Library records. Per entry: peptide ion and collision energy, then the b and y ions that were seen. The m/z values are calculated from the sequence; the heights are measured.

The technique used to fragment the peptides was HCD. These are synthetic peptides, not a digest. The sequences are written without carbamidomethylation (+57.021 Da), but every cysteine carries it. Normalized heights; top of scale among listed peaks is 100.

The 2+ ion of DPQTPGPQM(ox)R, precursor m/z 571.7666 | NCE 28
175.119;4 <y1>
213.087;7 <b2>
341.146;9 <b3>
351.174;17 <y6++>
401.697;3 <y7++>
442.193;41 <b4>
514.253;28 <y9++>
539.246;5 <b5>
547.266;6 <y4>
604.287;5 <y5>
701.340;100 <y6>
802.388;13 <y7>
930.446;4 <y8>

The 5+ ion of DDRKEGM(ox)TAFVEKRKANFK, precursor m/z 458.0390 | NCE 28
147.113;24 <y1>
231.061;5 <b2>
240.134;5 <y4++>
297.856;31 <y7+++>
322.654;6 <b5++>
373.893;9 <y9+++>
382.232;6 <y6++>
422.915;15 <y10+++>
424.682;8 <b7++>
446.280;24 <y7++>
475.206;37 <b8++>
480.277;10 <y12+++>
510.724;33 <b9++>
510.801;100 <y8++>
560.335;79 <y9++>
584.259;37 <b10++>
591.310;7 <y15+++>
633.870;89 <y10++>
698.314;7 <b12++>

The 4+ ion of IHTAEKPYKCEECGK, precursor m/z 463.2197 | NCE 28
147.113;2 <y1>
204.134;2 <y2>
251.150;35 <b2>
352.198;6 <b3>
364.165;9 <y3>
389.216;3 <b7++>
390.835;47 <y9+++>
391.644;5 <y6++>
410.210;1 <b10+++>
423.235;4 <b4>
433.534;4 <y10+++>
453.224;1 <b11+++>
455.691;6 <y7++>
476.548;2 <y11+++>
493.208;7 <y4>
496.238;1 <b12+++>
500.227;6 <y12+++>
533.910;75 <y13+++>
537.223;14 <y8++>
549.582;1 <b13+++>
552.278;14 <b5>
568.589;3 <b14+++>
579.596;70 <y14+++>
585.750;100 <y9++>
622.250;7 <y5>
649.797;6 <y10++>
680.373;3 <b6>
714.318;10 <y11++>
749.837;10 <y12++>
782.281;14 <y6>
800.361;6 <y13++>
910.376;6 <y7>
1073.439;3 <y8>
1170.492;2 <y9>

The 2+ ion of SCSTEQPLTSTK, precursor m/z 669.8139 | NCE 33
147.113;7 <y1>
248.070;69 <b2>
248.160;9 <y2>
323.692;1 <y6++>
335.102;10 <b3>
335.193;24 <y3>
387.721;1 <y7++>
436.150;2 <b4>
436.240;30 <y4>
452.243;1 <y8++>
502.767;1 <y9++>
546.283;1 <y10++>
549.324;5 <y5>
565.192;4 <b5>
626.298;2 <y11++>
646.377;100 <y6>
693.251;2 <b6>
774.436;15 <y7>
790.304;1 <b7>
903.478;21 <y8>
1004.526;25 <y9>
1091.558;64 <y10>
1251.589;1 <y11>

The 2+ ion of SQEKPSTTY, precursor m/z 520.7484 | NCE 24
182.081;59 <y1>
216.098;66 <b2>
283.129;37 <y2>
345.140;14 <b3>
379.688;1 <b7++>
384.177;3 <y3>
473.235;6 <b4>
477.232;9 <y8++>
568.261;19 <y5>
657.320;5 <b6>
696.356;22 <y6>
758.368;36 <b7>
825.399;100 <y7>
859.416;60 <b8>

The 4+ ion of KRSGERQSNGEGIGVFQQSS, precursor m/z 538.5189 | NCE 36
106.050;39 <y1>
143.105;1 <b2++>
193.082;21 <y2>
285.203;1 <b2>
321.140;6 <y3>
410.538;5 <b11+++>
429.545;7 <b12+++>
449.199;2 <y4>
465.249;2 <b8++>
467.239;2 <b13+++>
486.247;7 <b14+++>
519.269;4 <b15+++>
522.271;5 <b9++>
550.781;10 <b10++>
568.292;3 <b16+++>
596.267;2 <y5>
615.303;18 <b11++>
643.813;100 <b12++>
653.665;2 <b18+++>
700.355;11 <b13++>
728.866;49 <b14++>
778.400;32 <b15++>
851.935;8 <b16++>
915.964;4 <b17++>

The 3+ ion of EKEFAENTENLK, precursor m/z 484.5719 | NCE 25
147.113;18 <y1>
258.145;5 <b2>
260.197;8 <y2>
302.669;14 <y5++>
303.150;3 <b5++>
359.690;9 <y6++>
367.671;4 <b6++>
374.240;26 <y3>
387.187;3 <b3>
424.211;4 <y7++>
424.693;1 <b7++>
459.730;2 <y8++>
475.217;2 <b8++>
503.282;60 <y4>
534.256;8 <b4>
604.330;83 <y5>
605.293;15 <b5>
661.833;7 <y11++>
718.373;100 <y6>
734.336;13 <b6>
847.416;17 <y7>
848.378;5 <b7>
918.453;2 <y8>
1192.512;1 <b10>

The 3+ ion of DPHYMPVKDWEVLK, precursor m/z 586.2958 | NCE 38
147.113;100 <y1>
213.087;7 <b2>
260.197;66 <y2>
350.146;36 <b3>
359.265;30 <y3>
459.258;11 <y7++>
484.737;8 <b8++>
488.308;24 <y4>
508.792;1 <y8++>
513.209;32 <b4>
557.319;28 <y9++>
622.839;7 <y10++>
644.250;44 <b5>
674.387;38 <y5>
704.371;4 <y11++>
741.302;5 <b6>
772.900;6 <y12++>
789.414;59 <y6>
917.509;39 <y7>
1016.578;8 <y8>
1083.493;1 <b9>
1113.630;18 <y9>
1244.671;6 <y10>

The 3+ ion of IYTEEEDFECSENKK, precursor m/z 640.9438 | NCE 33
147.113;28 <y1>
275.208;10 <y2>
277.155;40 <b2>
303.166;3 <y5++>
378.202;7 <b3>
383.182;6 <y6++>
389.251;19 <y3>
518.293;6 <y4>
521.237;16 <y8++>
578.751;6 <y9++>
605.325;32 <y5>
643.272;17 <y10++>
707.793;40 <y11++>
765.356;50 <y6>
772.315;29 <y12++>
822.838;100 <y13++>
894.399;51 <y7>
904.370;32 <y14++>
1041.467;28 <y8>
1156.494;28 <y9>
1285.536;17 <y10>
1414.579;14 <y11>

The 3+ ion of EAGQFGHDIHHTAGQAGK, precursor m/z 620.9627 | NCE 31
147.113;14 <y1>
201.087;15 <b2>
204.134;24 <y2>
275.171;17 <y3>
385.201;55 <y8++>
386.167;5 <b4>
453.731;17 <y9++>
460.251;14 <y5>
510.273;27 <y10++>
531.289;29 <y6>
567.786;13 <y11++>
632.336;58 <y7>
636.316;29 <y12++>
664.826;83 <y13++>
727.316;4 <b7>
729.829;23 <b14++>
738.361;100 <y14++>
769.395;43 <y8>
793.858;23 <b15++>
802.390;3 <y15++>
830.901;58 <y16++>
842.343;13 <b8>
857.888;10 <b17++>
866.419;4 <y17++>
906.454;19 <y9>
1019.538;4 <y10>
1092.486;15 <b10>

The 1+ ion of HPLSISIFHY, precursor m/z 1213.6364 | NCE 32
235.119;100 <b2>
319.140;93 <y2>
348.203;21 <b3>
435.235;18 <b4>
466.208;49 <y3>
548.319;31 <b5>
635.351;41 <b6>
666.325;55 <y5>
748.435;27 <b7>
866.441;82 <y7>
895.504;71 <b8>
979.525;36 <y8>
1032.562;62 <b9>
1076.578;78 <y9>